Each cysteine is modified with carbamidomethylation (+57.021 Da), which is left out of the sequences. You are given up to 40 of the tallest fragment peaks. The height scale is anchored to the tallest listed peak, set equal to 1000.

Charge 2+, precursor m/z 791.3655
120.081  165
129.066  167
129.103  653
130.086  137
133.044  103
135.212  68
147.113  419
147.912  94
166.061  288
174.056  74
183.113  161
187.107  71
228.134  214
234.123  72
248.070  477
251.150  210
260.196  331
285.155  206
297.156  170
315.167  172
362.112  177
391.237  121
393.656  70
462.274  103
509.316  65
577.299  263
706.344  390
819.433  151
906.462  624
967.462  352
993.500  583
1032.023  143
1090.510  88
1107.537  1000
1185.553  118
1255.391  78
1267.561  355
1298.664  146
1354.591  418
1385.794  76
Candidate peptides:
1. AGVSCNSSLEDAMLK, 0.99
Modifications: only the fixed ones
Calculated mass: 1580.7174 Da
Mass error: -0.6 ppm
Share of listed intensity explained: 75%
Backbone bonds with an ion: 13 of 14
Organism: Nitrososphaera viennensis
Order not fixed by the main ion series: A1-G2
Marked peaks: 129.066 (b2); 129.103 (y1-H2O); 130.086 (y1-NH3); 133.044 (immonium C(cam)); 147.113 (y1); 187.107 (internal VS); 228.134 (b3); 248.070 (internal SC); 260.196 (y2); 297.156 (b4-H2O); 315.167 (b4); 362.112 (internal SCN); 391.237 (y3); 462.274 (y4); 577.299 (y5); 706.344 (y6); 819.433 (y7); 906.462 (y8); 993.500 (y9); 1090.510 (y10-NH3); 1107.537 (y10); 1267.561 (y11); 1354.591 (y12)

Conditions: organism=Nitrososphaera viennensis EN76. Sample details: strain: EN76; material: cells; treatment: copper limitation (TETA chelator); time: 13 days; extract: TRIzol protein extract. The peptides come from proteins digested with trypsin. The spectra were recorded on Q Exactive Plus. Fragments with a clear isotope pattern were recalculated as singly charged ions.